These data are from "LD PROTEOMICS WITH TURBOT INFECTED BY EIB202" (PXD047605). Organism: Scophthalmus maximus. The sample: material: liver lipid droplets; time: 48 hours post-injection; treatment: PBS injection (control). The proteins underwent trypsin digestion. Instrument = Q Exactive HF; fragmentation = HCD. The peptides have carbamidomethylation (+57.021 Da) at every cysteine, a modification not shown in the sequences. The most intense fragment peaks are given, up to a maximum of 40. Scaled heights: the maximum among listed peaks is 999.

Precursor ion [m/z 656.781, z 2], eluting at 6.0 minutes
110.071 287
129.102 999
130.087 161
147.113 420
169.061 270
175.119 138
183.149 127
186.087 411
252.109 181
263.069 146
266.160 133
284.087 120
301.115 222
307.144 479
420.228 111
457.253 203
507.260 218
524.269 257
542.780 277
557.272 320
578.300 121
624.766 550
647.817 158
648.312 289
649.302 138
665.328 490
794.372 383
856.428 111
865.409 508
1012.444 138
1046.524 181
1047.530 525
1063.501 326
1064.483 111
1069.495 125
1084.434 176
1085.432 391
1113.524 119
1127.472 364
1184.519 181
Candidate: GQDM[Oxidation]AESASICK, secure
Calculated monoisotopic mass: 1311.5435 Da
Explained intensity: 51%
Backbone bonds with an ion: 10 of 11
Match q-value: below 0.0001
Neutral mass: 1311.547 Da
Stretches of unproven order: G1-Q2
Annotation:
y1 +K: 147.113
y2 +C: 307.144
y3 +I: 420.228
y4 +S: 507.260
y5 +A: 578.300
y6 +S: 665.328
y7 +E: 794.372
y8 +A: 865.409
y9 +M[Oxidation]: 1012.444
y10 +D: 1127.472
b2 +GQ: 186.087
b3 +D: 301.115
y1-H2O: 129.102
y1-NH3: 130.087
b2-NH3: 169.061
b3-NH3: 284.087
internal-DM[Oxidation]: 263.069